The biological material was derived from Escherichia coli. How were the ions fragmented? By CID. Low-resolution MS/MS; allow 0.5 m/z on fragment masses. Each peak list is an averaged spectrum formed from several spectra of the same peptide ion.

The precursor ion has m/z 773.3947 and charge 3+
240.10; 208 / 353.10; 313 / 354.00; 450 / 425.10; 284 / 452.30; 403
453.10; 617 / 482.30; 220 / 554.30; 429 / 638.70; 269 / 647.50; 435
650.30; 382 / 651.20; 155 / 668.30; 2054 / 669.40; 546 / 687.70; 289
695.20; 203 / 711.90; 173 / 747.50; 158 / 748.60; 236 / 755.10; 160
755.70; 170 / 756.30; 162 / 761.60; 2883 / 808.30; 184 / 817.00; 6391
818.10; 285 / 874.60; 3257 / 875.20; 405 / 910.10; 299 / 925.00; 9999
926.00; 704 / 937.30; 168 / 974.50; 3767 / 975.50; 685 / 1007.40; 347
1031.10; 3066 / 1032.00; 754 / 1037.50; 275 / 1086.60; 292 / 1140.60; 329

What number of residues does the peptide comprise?
20 residues in total.

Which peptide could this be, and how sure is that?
{"QEIVTDPLEQEVNKNVFMGK": 0.99}

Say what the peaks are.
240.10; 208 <b2-18> / 353.10; 313 <b3-18> / 354.00; 450 <unassigned> / 425.10; 284 <unassigned> / 452.30; 403 <b4-18>
453.10; 617 <unassigned> / 482.30; 220 <y4> / 554.30; 429 <b5-17> / 638.70; 269 <unassigned> / 647.50; 435 <y11(2+)>
650.30; 382 <unassigned> / 651.20; 155 <unassigned> / 668.30; 2054 <b6-18> / 669.40; 546 <unassigned> / 687.70; 289 <unassigned>
695.20; 203 <y6> / 711.90; 173 <unassigned> / 747.50; 158 <unassigned> / 748.60; 236 <b13(2+)> / 755.10; 160 <unassigned>
755.70; 170 <unassigned> / 756.30; 162 <unassigned> / 761.60; 2883 <unassigned> / 808.30; 184 <unassigned> / 817.00; 6391 <y14(2+)>
818.10; 285 <unassigned> / 874.60; 3257 <y15(2+)> / 875.20; 405 <unassigned> / 910.10; 299 <b16-18(2+)> / 925.00; 9999 <y16(2+)>
926.00; 704 <unassigned> / 937.30; 168 <unassigned> / 974.50; 3767 <y17(2+)> / 975.50; 685 <unassigned> / 1007.40; 347 <unassigned>
1031.10; 3066 <y18(2+)> / 1032.00; 754 <unassigned> / 1037.50; 275 <unassigned> / 1086.60; 292 <unassigned> / 1140.60; 329 <unassigned>

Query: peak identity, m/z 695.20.
m/z 695.20 is labelled y6, which refers to the last 6 residues (NVFMGK), charge 1+.

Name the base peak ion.
For m/z 925.00, the assignment is y16(2+): the last 16 residues (TDPLEQEVNKNVFMGK), charge 2+.